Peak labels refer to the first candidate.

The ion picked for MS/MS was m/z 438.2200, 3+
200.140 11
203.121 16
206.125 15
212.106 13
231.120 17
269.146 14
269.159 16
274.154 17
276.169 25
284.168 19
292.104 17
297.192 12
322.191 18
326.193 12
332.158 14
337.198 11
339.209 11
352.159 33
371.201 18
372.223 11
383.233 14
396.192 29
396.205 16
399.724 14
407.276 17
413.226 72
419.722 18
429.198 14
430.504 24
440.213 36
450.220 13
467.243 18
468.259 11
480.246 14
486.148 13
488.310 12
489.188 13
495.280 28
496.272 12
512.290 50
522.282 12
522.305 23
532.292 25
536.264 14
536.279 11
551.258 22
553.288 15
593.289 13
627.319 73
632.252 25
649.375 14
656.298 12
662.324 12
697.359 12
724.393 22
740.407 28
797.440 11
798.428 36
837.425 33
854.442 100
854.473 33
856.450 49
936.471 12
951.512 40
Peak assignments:
a2 203.121
int(PGG) 212.106
b2 231.120
y2 276.169
y3-NH3 396.205
y3 413.226
int(PGGID) 440.213
y9-H2O++ 467.243
y4 512.290
y5 627.319
y6 740.407
y7 797.440
y8-NH3 837.425
y8 854.442
y9 951.512
Match: MVMPGGIDVHTR (confident)
Cleavages seen: 9 of 11
Neutral mass: 1311.638 Da

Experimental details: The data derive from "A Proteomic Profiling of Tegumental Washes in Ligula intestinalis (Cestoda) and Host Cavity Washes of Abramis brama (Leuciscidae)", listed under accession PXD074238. The sample: extract: PBS wash with protease inhibitors. Digestion was done with trypsin. For these measurements the instrument was timsTOF Pro.